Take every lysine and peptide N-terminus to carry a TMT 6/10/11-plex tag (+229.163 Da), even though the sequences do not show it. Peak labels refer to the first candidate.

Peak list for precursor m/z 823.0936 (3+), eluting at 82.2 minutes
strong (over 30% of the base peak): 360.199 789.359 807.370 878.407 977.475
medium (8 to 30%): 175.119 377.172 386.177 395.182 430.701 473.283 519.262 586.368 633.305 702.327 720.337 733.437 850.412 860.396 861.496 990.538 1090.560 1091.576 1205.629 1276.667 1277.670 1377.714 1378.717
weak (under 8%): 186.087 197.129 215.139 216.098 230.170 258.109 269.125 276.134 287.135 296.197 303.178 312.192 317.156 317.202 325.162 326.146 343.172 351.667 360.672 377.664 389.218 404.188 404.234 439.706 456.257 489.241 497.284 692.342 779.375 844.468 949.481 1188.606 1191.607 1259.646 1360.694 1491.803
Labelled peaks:
y1	175.12
internal AN	186.09
internal LT-H2O	197.13
internal LT	215.14
internal NT	216.10
whole tag	230.17
internal EQ	258.11
internal TAN-H2O	269.13
internal QF	276.13
internal TAN	287.14
y2	303.18
b1	317.20
y3-NH3	343.17
y3	360.20
internal QFI	389.22
b2	404.23
y4-NH3	456.26
y4	473.28
b3	519.26
y5	586.37
b4	633.31
a5	692.34
b5-H2O	702.33
b5	720.34
y6	733.44
a6	779.38
b6-H2O	789.36
b6	807.37
y7-NH3	844.47
a7	850.41
b7-H2O	860.40
y7	861.50
b7	878.41
a8	949.48
b8	977.48
y8	990.54
b9	1090.56
y9	1091.58
y10-NH3	1188.61
b10	1191.61
y10	1205.63
y11-NH3	1259.65
y11	1276.67
y11 isotope	1277.67
y12-NH3	1360.69
y12	1377.71
y12 isotope	1378.72
Peptide matches:
- SSDNSSAVLTANTEQFIIGQR (confident)
Modifications: only the fixed ones | Chemical formula: C101[13C]4H172N29[15N]O38 | Monoisotopic mass: 2466.2553 Da | Precursor error: +1.5 ppm | Explained intensity: 83% | Cleavages seen: 20 of 20 | Protein match: RE02410p (CLIP-190-RC, E6PBX3) | Protein positions: 70-90 | Protein's organism: Drosophila melanogaster

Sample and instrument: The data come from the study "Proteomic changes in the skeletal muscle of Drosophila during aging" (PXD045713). Species sampled: Drosophila melanogaster. Sample details: run type: fraction series; strain: w1118; material: thorax (skeletal muscle), male; mixed conditions: age 1 week and 8 weeks; fraction: 14. The digesting enzyme was trypsin. Instrument used: Orbitrap Fusion. Fragmentation used: HCD.